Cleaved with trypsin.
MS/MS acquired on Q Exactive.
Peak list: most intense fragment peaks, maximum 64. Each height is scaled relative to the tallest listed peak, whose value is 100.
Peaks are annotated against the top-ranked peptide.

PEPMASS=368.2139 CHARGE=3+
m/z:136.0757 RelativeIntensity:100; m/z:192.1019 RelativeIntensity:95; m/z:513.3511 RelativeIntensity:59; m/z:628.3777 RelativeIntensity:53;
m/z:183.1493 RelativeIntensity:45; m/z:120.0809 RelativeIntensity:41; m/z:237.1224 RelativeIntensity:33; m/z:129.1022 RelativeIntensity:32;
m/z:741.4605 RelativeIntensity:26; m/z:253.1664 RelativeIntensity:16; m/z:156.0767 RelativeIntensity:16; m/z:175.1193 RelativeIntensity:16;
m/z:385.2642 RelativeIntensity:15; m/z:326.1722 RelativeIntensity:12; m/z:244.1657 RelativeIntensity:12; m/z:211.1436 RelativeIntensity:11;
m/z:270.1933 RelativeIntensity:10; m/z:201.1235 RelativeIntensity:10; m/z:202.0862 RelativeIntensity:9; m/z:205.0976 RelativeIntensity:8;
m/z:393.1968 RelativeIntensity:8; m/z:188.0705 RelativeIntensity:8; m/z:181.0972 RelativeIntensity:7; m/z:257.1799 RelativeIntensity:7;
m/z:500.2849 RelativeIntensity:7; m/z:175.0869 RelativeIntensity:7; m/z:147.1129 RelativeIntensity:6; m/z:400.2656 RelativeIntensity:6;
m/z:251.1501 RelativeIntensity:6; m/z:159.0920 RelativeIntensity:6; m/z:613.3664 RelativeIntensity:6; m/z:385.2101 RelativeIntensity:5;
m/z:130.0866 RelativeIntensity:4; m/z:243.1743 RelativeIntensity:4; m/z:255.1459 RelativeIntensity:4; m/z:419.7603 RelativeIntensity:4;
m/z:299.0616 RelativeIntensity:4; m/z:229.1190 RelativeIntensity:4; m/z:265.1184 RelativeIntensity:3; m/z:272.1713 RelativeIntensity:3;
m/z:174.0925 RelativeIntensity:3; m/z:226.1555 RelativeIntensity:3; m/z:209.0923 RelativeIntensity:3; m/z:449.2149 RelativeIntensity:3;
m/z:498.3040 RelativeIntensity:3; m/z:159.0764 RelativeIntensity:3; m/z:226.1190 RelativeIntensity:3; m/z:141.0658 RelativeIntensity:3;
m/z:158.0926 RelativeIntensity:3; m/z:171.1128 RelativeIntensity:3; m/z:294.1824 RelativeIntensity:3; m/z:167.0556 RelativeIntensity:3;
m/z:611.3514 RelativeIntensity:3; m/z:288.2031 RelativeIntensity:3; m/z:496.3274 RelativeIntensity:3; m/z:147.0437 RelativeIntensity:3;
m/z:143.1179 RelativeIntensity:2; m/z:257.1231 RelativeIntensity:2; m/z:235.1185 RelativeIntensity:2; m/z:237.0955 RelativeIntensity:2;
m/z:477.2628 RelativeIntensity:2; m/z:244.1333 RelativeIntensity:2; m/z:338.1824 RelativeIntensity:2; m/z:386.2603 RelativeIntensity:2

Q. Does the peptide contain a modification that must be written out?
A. No, nothing to report.

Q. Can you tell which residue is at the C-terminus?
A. K (lysine).

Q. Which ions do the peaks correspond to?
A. y(1) (147.11), y(2) (244.17), y(3) (400.27), y(4) (513.35), y(4) 2+ (257.18), y(5) (628.38), y(6) (741.46), y(7) 2+ (419.76), b(2) (265.12), y(1)-H2O (129.10), y(1)-NH3 (130.09), y(2)-H2O (226.16), y(4)-NH3 (496.33), y(5)-NH3 (611.35), a(2) (237.12), int(PL-CO) (183.15), int(LD-CO) (201.12), int(PL) (211.14), int(LD) (229.12), int(LR) (270.19), int(PLD) (326.17), int(LDLR) (498.30), immonium Y (136.08)

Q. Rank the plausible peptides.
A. YTPLDLRPK [99%]

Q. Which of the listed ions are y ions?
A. y1, y2, y3, y4, y5, y6 and y7.

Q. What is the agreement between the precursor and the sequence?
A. Computed m/z 368.2134, giving +1.5 ppm error.